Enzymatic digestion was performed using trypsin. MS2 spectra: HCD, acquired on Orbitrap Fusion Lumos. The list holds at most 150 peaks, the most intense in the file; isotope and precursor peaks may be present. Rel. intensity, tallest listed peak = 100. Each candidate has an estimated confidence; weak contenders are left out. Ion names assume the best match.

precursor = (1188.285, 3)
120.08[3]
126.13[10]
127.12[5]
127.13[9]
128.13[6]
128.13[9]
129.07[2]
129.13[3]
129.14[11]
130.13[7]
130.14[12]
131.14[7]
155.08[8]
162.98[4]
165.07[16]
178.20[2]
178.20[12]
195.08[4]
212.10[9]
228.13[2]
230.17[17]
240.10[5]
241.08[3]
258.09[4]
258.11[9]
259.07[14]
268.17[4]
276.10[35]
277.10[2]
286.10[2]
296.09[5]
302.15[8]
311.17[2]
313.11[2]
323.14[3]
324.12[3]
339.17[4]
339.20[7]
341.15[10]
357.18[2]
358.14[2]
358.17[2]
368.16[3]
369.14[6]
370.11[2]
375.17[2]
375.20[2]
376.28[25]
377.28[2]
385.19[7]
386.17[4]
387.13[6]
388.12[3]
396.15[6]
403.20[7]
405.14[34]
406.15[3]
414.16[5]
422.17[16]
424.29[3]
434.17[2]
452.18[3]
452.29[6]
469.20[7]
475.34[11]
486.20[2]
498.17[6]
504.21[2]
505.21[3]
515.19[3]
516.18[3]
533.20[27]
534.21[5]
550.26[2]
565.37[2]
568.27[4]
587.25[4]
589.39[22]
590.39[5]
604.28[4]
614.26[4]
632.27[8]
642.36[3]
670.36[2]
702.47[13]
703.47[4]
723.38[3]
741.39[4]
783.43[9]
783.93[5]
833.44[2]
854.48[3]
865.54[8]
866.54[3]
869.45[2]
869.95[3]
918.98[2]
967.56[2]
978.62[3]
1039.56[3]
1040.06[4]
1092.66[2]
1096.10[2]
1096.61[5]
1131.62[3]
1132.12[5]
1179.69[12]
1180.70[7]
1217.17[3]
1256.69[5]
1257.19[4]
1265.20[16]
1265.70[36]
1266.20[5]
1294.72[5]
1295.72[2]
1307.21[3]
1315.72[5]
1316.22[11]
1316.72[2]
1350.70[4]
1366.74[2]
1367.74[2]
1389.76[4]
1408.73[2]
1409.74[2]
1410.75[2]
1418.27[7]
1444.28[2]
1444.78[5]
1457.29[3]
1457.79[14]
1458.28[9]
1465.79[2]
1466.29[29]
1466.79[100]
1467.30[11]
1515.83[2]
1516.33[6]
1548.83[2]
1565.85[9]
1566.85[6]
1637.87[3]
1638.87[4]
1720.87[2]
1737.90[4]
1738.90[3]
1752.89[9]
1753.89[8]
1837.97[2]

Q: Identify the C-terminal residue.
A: K, that is, lysine.

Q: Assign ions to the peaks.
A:
376.28,y1 +K(tmt)
475.34,y2 +V
589.39,y3 +N
702.47,y4 +I
865.54,y5 +Y
978.62,y6 +L
1092.66,y7 +N
1179.69,y8 +S
1294.72,y9 +D
1409.74,y10 +D
1565.85,y11 +R
783.43,y11 2+
1737.90,y13 +GD
869.45,y13 2+
918.98,y14 2+ +V
1039.56,y16 2+ +LQ
1096.10,y17 2+ +I
1131.62,y18 2+ +A
1265.20,y21 2+ +PGL
1315.72,y22 2+ +T
1466.29,y25 2+ +PGF
1515.83,y26 2+ +V
276.10,b2 +M(ox)Q
405.14,b3 +E
533.20,b4 +Q
632.27,b5 +V
1548.83,y11-NH3
1720.87,y13-NH3
1256.69,y21-NH3 2+
1307.21,y22-NH3 2+
1457.29,y25-H2O 2+
1457.79,y25-NH3 2+
212.10,b2-CH4SO
258.09,b2-H2O
259.07,b2-NH3
341.15,b3-CH4SO
387.13,b3-H2O
388.12,b3-NH3
469.20,b4-CH4SO
515.19,b4-H2O
516.18,b4-NH3
568.27,b5-CH4SO
614.26,b5-H2O
505.21,a4
604.28,a5
155.08,PG internal
228.13,QV internal
240.10,QE-H2O internal
258.11,QE internal
268.17,PGL internal
302.15,PGF internal
339.17,EQV-H2O internal
339.20,PGLA internal
357.18,EQV internal
368.16,QEQ-H2O internal
386.17,QEQ internal
403.20,PGFT internal
452.29,PGLAI internal
565.37,PGLAIL internal
120.08,imm. F
230.17,tag ion
126.13,tag reporter
127.12,tag reporter
127.13,tag reporter
128.13,tag reporter
128.13,tag reporter
129.13,tag reporter
129.14,tag reporter
130.13,tag reporter
130.14,tag reporter
131.14,tag reporter
277.10,b2 isotope
377.28,y1 isotope
406.15,b3 isotope
534.21,b4 isotope
590.39,y3 isotope
703.47,y4 isotope
783.93,y11 2+ isotope
866.54,y5 isotope
869.95,y13 2+ isotope
1040.06,y16 2+ isotope
1096.61,y17 2+ isotope
1132.12,y18 2+ isotope
1180.70,y8 isotope
1257.19,y21-NH3 2+ isotope
1265.70,y21 2+ isotope
1266.20,y21 2+ 2nd isotope
1295.72,y9 isotope
1316.22,y22 2+ isotope
1316.72,y22 2+ 2nd isotope
1410.75,y10 isotope
1458.28,y25-NH3 2+ isotope
1516.33,y26 2+ isotope
1566.85,y11 isotope
1738.90,y13 isotope

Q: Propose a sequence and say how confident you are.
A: M(ox)QEQVPGFTPGLAILQVGDRDDSNLYINVK(tmt) - 99%

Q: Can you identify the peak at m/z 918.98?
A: m/z 918.98 is due to y14 2+, that is, the last 14 residues (VGDRDDSNLYINVK), charge 2+.

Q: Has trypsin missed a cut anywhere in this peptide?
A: Count: 1. Location: after R20.